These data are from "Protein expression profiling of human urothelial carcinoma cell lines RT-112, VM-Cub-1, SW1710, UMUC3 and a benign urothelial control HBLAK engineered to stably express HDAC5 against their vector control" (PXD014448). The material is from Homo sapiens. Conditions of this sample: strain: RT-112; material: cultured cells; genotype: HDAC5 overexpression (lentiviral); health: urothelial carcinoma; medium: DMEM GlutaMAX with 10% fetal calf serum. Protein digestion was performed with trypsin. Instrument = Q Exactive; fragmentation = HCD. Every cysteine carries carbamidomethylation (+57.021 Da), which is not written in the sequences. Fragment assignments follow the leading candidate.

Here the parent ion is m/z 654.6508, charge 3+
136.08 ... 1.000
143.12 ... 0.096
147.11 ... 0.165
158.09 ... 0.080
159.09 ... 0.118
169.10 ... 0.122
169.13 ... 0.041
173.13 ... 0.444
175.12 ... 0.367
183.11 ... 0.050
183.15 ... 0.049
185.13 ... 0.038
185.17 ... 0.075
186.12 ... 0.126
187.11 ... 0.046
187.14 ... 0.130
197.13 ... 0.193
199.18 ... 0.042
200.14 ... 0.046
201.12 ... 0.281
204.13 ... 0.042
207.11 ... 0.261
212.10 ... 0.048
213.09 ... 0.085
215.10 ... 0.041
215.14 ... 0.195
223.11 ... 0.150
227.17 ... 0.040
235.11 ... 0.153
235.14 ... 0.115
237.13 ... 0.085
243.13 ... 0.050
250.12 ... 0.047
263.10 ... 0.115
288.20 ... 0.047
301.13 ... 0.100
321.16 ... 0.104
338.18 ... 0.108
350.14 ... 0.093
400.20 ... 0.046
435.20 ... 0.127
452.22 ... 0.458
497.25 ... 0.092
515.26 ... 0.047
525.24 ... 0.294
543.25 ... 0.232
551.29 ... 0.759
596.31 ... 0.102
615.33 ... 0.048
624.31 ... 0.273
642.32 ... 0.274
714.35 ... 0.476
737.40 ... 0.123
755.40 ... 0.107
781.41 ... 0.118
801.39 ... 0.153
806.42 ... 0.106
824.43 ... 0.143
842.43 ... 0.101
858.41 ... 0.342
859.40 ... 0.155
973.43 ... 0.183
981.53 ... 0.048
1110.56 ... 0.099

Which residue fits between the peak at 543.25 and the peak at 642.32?
The match is valine (V): gap 99.07, residue mass 99.07.

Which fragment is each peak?
mz,ion
175.12,y1 +R
338.18,y2 +Y
452.22,y3 +N
551.29,y4 +V
714.35,y5 +Y
801.39,y6 +S
858.41,y7 +G
973.43,y8 +D
243.13,b2 +EL
543.25,b4 +YH
642.32,b5 +V
755.40,b6 +I
842.43,b7 +S
158.09,y1-NH3
321.16,y2-NH3
435.20,y3-NH3
525.24,b4-H2O
624.31,b5-H2O
737.40,b6-H2O
824.43,b7-H2O
215.14,a2
515.26,a4
173.13,internal IS-CO
183.11,internal IS-H2O
201.12,internal IS
207.11,internal SF-CO
235.11,internal SF
237.13,internal HV
263.10,internal FD
301.13,internal YH
350.14,internal SFD
400.20,internal YHV
136.08,imm Y

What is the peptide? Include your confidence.
* ELYHVISFDGSYVNYR: 99%

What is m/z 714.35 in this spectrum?
The ion y5 gives the peak at m/z 714.35; it corresponds to the last 5 residues (YVNYR), charge 1+.

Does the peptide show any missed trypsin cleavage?
None were missed.

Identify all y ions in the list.
y1, y2, y3, y4, y5, y6, y7 and y8.

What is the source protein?
DNA-directed RNA polymerase II subunit RPB1 (POLR2A, P24928), residues 1381 to 1396.